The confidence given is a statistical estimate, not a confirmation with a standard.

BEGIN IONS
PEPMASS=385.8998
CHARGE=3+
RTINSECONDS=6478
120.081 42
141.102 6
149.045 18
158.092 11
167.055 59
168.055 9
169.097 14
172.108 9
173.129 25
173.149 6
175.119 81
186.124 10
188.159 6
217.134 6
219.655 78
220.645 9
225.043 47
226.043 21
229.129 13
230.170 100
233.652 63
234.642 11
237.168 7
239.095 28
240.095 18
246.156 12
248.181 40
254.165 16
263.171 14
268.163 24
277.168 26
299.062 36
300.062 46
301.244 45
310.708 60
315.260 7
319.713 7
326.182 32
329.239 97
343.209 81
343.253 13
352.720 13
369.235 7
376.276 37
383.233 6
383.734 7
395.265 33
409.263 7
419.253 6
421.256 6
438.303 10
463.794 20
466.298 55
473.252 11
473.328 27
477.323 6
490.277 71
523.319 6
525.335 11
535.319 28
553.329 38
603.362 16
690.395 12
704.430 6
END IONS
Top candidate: (tmt)-VHSIFPAR (99%)
Calculated monoisotopic mass: 1154.6763 Da
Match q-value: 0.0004
Species: Homo sapiens
Order not fixed by the main ion series: none
Fragment ions: 120.081: imm. F; 141.102: PA-28 internal; 158.092: y1-17; 169.097: PA internal; 172.108: y3(2+); 175.119: y1; 229.129: y2-17; 230.170: intact tag; 233.652: b2(2+); 246.156: y2; 268.163: b3-18(2+); 277.168: b3(2+); 301.244: a1; 326.182: y3-17; 329.239: b1; 343.209: y3; 438.303: a2; 466.298: b2; 473.252: y4-17; 490.277: y4; 525.335: a3; 535.319: b3-18; 553.329: b3; 603.362: y5; 690.395: y6

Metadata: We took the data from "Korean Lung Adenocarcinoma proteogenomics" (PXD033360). The sample was sourced from Homo sapiens. Sample conditions: material: lung tissue; clinical group: never-smoker lung adenocarcinoma without EGFR or ALK alteration; extract: tryptic peptides, high-pH reversed-phase fraction, global proteome; fraction: 20. Digestion was done with trypsin. These are HCD spectra acquired on Q Exactive.